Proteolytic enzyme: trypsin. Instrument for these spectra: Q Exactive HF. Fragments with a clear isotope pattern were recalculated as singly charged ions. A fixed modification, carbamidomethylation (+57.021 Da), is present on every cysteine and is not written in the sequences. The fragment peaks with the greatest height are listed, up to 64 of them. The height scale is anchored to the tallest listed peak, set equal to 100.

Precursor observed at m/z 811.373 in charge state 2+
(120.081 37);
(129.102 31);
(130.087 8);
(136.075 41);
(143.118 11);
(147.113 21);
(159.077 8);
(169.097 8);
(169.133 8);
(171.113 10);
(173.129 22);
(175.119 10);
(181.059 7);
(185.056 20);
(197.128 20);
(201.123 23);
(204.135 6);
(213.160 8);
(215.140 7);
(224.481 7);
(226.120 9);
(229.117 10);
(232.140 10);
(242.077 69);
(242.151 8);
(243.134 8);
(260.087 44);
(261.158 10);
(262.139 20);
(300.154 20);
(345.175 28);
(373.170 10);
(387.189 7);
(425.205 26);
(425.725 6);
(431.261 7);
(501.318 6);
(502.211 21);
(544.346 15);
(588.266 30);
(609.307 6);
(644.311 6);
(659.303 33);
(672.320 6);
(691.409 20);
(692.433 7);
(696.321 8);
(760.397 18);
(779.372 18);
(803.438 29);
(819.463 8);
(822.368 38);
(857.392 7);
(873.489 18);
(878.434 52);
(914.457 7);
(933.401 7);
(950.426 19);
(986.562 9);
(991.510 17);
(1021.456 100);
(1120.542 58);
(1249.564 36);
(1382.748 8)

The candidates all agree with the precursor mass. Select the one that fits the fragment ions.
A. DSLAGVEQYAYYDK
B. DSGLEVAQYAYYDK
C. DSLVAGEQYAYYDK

Final answer: B, DSGLEVAQYAYYDK. Matching b and y ions: 9 for A, 14 for B and 8 for C.

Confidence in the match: 0.99
Fragment ions: y1-H2O at 129.102; y1-NH3 at 130.087; immonium Y at 136.075; internal GL-CO at 143.118; y1 at 147.113; internal GL at 171.113; b2-H2O at 185.056; internal EV-CO at 201.123; internal LE-CO at 215.140; internal EV at 229.117; b3-H2O at 242.077; internal LE at 243.134; b3 at 260.087; y2 at 262.139; internal GLE at 300.154; a4 at 345.175; b4 at 373.170; internal SGLE at 387.189; y3 at 425.205; b5 at 502.211; y4 at 588.266; y5 at 659.303; b7 at 672.320; y6 at 822.368; y7-NH3 at 933.401; y7 at 950.426; y8 at 1021.456; y9 at 1120.542; y10 at 1249.564